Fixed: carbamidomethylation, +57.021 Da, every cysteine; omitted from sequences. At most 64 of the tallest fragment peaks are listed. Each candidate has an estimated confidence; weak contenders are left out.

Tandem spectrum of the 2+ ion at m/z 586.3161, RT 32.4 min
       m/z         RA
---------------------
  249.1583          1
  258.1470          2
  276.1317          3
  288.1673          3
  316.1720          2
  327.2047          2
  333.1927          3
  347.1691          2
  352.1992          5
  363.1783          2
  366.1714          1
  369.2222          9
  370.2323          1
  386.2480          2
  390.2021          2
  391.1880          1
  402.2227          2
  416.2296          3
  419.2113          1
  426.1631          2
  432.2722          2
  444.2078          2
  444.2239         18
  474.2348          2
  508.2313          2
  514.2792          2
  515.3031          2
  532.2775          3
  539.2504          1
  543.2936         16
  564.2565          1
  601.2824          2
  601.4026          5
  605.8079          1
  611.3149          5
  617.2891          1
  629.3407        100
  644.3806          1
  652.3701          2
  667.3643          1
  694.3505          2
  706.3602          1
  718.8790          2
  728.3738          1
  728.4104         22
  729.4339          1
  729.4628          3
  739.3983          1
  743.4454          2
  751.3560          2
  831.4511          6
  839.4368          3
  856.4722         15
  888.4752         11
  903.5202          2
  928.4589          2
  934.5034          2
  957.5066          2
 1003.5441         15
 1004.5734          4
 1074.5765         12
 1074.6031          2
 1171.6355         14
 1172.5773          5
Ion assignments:
288.1673 → a3
347.1691 → int AFQ
352.1992 → y3-NH3
369.2222 → y3
416.2296 → a4
444.2239 → b4
514.2792 → y4-H2O
543.2936 → b5
629.3407 → y5
728.4104 → y6
839.4368 → y7-NH3
856.4722 → y7
1003.5441 → y8
1074.5765 → y9
1171.6355 → parent
First choice: PAFQVPYPPR, probability 99%
Molecular formula: C57H82N14O13 | Mass error: -0.8 ppm | Intensity explained: 68% | Bonds covered: 6 of 9 | Measured neutral mass: 1170.618 Da | Termini: one end was not made by the enzyme | Stretches of unproven order: P6-Y7, P8-R10

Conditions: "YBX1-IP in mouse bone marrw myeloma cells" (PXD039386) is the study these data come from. The sample was obtained from Mus musculus. Conditions of this sample: material: bone marrow myeloma cells; treatment: immunoprecipitation with anti-YBX1 antibody; extract: YBX1 immunoprecipitate, in-gel trypsin digest. The protease used was trypsin. Instrument and fragmentation method: Q Exactive HF, CID.